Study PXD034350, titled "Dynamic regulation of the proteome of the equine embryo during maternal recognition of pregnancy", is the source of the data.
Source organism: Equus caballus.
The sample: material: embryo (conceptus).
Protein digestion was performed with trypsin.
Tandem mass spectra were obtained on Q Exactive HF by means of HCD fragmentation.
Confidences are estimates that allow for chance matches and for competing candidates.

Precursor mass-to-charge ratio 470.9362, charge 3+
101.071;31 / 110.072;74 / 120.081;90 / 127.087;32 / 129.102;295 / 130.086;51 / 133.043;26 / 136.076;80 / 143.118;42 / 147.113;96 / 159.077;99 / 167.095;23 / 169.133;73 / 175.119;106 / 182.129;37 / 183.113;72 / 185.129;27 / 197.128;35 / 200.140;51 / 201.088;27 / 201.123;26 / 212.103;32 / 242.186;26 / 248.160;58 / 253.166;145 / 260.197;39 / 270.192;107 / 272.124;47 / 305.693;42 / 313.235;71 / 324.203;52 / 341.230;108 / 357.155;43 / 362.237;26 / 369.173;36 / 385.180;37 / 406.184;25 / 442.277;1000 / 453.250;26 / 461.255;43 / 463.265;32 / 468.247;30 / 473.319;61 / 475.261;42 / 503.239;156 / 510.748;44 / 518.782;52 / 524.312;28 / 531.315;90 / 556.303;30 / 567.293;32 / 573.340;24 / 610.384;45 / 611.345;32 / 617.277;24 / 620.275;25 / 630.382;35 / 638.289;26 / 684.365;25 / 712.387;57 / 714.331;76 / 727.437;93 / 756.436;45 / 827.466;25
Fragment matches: 101.071: imm Q; 129.102: y1-H2O; 130.086: y1-NH3; 147.113: y1; 242.186: b2; 260.197: y2; 531.315: y5; 556.303: b5; 567.293: b11-H2O++; 630.382: y6; 684.365: b6; 727.437: y7
Best match: LKAENQPVGDVLK
P(correct): 90%
Other possibilities: none close
PTMs: none | Calculated mass: 1409.7878 Da | Mass error: -0.7 ppm | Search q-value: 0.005 | Precursor neutral mass: 1409.787 Da | Residues the ladder does not order: L1-K2, A3-N5, G9-V11